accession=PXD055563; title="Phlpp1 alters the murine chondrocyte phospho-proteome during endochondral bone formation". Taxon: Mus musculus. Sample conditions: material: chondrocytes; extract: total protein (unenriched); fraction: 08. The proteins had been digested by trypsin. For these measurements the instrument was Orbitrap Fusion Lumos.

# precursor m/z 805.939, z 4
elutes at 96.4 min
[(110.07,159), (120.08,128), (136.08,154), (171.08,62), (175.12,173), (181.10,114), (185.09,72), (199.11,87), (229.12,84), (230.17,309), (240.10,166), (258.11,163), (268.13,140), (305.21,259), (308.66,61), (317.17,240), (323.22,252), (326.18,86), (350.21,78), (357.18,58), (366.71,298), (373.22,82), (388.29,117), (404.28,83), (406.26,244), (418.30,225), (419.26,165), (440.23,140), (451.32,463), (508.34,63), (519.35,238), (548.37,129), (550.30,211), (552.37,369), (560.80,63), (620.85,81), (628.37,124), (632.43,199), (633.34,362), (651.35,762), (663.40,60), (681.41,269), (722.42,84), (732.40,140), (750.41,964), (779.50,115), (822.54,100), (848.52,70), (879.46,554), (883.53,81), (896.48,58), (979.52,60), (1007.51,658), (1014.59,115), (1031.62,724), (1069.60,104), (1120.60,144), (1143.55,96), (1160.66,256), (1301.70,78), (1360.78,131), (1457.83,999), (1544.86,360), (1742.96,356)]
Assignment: [TMTpro]-NMTVEQLLTGSPTSPTVEPEK[TMTpro]PTR
Certainty: very strong, 99%
Molecular formula: C127[13C]14H236N32[15N]4O46S | Monoisotopic mass: 3219.7306 Da | Cleavages seen: 15 of 23 | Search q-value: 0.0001 | From protein: (E3-independent) E2 ubiquitin-conjugating enzyme UBE2O (Ube2o, Q6ZPJ3) | Position in protein: 823-846 | Precursor neutral mass: 3219.727 Da
Ion assignments: 175.12 y1; 373.22 y3; 1031.62 y6; 1160.66 y7; 1360.78 y9; 1457.83 y10; 1544.86 y11; 1742.96 y13; 419.26 b1; 550.30 b2; 651.35 b3; 750.41 b4; 879.46 b5; 1007.51 b6; 1120.60 b7; 1014.59 y6-NH3; 633.34 b3-H2O; 732.40 b4-H2O; 722.42 a4; 979.52 a6; 181.10 int(PT-H2O); 185.09 int(SP); 199.11 int(PT); 229.12 int(VE); 240.10 int(EQ-H2O); 258.11 int(EQ); 357.18 int(VEQ); 305.21 tag ion